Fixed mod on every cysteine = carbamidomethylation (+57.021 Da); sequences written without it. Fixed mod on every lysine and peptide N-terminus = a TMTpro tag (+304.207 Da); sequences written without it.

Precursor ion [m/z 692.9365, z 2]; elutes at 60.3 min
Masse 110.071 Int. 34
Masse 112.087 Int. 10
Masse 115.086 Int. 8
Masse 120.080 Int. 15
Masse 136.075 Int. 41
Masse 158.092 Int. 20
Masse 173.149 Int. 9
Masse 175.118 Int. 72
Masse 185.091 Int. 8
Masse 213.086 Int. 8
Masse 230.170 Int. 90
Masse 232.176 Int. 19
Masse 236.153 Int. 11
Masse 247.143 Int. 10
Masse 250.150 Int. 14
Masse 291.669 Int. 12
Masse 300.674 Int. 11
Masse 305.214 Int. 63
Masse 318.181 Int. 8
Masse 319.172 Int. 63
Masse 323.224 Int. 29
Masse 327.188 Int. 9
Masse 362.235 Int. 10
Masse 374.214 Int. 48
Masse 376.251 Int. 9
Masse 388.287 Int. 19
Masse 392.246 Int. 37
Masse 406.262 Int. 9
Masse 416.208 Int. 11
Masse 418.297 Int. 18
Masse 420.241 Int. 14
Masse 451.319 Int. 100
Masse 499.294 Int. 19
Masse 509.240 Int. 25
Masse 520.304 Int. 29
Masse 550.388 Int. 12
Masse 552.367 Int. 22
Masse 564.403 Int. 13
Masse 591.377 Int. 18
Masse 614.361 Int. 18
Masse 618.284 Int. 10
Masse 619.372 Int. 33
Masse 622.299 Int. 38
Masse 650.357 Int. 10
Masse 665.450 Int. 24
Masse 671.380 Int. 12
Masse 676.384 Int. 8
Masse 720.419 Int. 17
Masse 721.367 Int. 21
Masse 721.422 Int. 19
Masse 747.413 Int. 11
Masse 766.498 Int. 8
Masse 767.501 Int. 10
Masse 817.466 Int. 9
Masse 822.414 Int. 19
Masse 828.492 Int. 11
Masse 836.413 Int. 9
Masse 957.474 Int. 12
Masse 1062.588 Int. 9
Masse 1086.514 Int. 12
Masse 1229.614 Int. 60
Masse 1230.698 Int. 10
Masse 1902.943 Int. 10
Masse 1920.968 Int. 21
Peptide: SQVTLTK
Probability correct: 99%
Runners-up: none
Mods: only the fixed ones | Calculated monoisotopic mass: 1383.8583 Da | Precursor mass error: +0.1 ppm | Matched intensity: 25% | Source protein: Protein SON (Son, Q9QX47) | Protein positions: 2185-2191 | Neutral mass: 1383.858 Da | Order not shown by the fragments: none
Marked peaks: 451.32: y1, 305.21: tag ion, 392.25: b1, 619.37: b3, 520.30: b2, 665.45: y3, 552.37: y2, 591.38: a3, 720.42: b4, 766.50: y4

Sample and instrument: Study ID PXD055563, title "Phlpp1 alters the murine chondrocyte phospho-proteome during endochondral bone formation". This sample is of Mus musculus origin. Recorded for this sample: material: chondrocytes; extract: total protein (unenriched); fraction: 11. The protein sample was treated with trypsin for digestion. The instrument in this experiment was Orbitrap Fusion Lumos.